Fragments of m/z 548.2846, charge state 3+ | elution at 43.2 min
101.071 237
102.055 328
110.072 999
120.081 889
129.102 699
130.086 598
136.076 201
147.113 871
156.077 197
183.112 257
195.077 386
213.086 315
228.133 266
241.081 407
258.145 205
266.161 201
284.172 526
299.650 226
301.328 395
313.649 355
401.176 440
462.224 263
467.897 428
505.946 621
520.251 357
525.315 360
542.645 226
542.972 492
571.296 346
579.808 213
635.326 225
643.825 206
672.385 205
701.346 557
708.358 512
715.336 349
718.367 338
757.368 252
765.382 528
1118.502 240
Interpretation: LNEQQELQRDIEK
Est. probability: 0.90
Theoretical neutral mass: 1641.8322 Da
Explained intensity: 32%
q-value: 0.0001
Source protein: Nesprin-1 (Syne1, Q6ZWR6)
Position in protein: 7929-7941
Protein's organism: Mus musculus
Measured neutral mass: 1641.832 Da
Labelled peaks:
ion	m/z
y1	147.113
y9^2	579.808
y11^2	708.358
y12^2	765.382
b2	228.133
y1-18	129.102
y1-17	130.086
y2-18	258.145
y9-17^2	571.296
y10-17^2	635.326
imm(Q)	101.071
imm(E)	102.055

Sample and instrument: The biological source of the sample is Mus musculus. Recorded for this sample: strain: C57BL/10J; extract: SDS lysate, MED FASP LysC and trypsin digest. enzyme=trypsin. Peptides were fragmented with HCD and the spectra were recorded on Q Exactive HF.